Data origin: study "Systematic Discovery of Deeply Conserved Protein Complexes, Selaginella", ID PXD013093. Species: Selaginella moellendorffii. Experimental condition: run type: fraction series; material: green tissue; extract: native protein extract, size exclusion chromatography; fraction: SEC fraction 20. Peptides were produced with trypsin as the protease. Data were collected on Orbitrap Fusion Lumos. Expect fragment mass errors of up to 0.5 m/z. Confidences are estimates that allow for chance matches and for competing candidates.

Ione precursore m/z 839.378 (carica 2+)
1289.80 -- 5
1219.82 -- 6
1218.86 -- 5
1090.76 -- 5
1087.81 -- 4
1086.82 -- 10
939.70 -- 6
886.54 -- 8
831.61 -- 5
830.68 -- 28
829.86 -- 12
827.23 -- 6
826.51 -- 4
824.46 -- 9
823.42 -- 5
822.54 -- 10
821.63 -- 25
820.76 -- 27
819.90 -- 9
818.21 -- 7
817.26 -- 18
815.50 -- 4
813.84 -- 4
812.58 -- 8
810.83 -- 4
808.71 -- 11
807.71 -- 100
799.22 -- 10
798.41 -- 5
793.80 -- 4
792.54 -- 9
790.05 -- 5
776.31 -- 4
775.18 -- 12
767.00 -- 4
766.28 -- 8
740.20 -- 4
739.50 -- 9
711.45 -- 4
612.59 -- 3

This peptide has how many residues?
Residues: 14.

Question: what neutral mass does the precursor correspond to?
It comes to 1676.741 Da, via (m/z − 1.00728) × 2.

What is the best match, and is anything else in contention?
[-17.0265]-QQQSHFM[+15.9949]GFQANQK (99%)

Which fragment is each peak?
- 612.59: y(10) 2+
- 739.50: b(6)
- 775.18: y(13)-H2O 2+
- 792.54: y(7)
- 830.68: precursor-H2O 2+
- 886.54: b(7)
- 939.70: y(8)
- 1086.82: y(9)
- 1087.81: y(9) 13C
- 1090.76: b(9)
- 1218.86: b(10)
- 1289.80: b(11)

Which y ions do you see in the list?
y7, y8, y9 and y10.